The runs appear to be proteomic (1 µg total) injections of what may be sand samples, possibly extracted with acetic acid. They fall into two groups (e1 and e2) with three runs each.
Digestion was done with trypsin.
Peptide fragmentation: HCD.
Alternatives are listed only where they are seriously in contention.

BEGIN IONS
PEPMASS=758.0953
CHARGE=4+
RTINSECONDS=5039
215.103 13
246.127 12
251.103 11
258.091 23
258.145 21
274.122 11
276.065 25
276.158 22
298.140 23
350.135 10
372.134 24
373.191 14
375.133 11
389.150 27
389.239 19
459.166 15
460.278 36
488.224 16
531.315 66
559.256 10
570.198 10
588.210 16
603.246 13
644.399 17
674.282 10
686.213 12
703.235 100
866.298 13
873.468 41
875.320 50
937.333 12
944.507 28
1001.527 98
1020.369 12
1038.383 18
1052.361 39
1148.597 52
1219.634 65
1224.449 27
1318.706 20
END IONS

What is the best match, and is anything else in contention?
TAPC(cam)NSEDYADVDC(cam)LVAFGADNIAAIEK
Confidence: near certain, 99%

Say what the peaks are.
215.10 → int DV
246.13 → int C(cam)L-CO
258.09 → int PC(cam)
258.15 → y2-H2O
274.12 → int C(cam)L
276.07 → int DC(cam)
276.16 → y2
350.14 → int DYA
372.13 → int PC(cam)N
373.19 → int C(cam)LV
375.13 → int VDC(cam)
389.15 → int DC(cam)L
389.24 → y3
459.17 → int PC(cam)NS
460.28 → y4
531.32 → y5
588.21 → int PC(cam)NSE
644.40 → y6
703.24 → int PC(cam)NSED
873.47 → y8
875.32 → b8
944.51 → y9
1001.53 → y10
1020.37 → b9-H2O
1038.38 → b9
1148.60 → y11
1219.63 → y12
1224.45 → b11
1318.71 → y13

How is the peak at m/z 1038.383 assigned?
What appears at m/z 1038.383 is b9, namely the first 9 residues (TAPCNSEDY), charge 1+.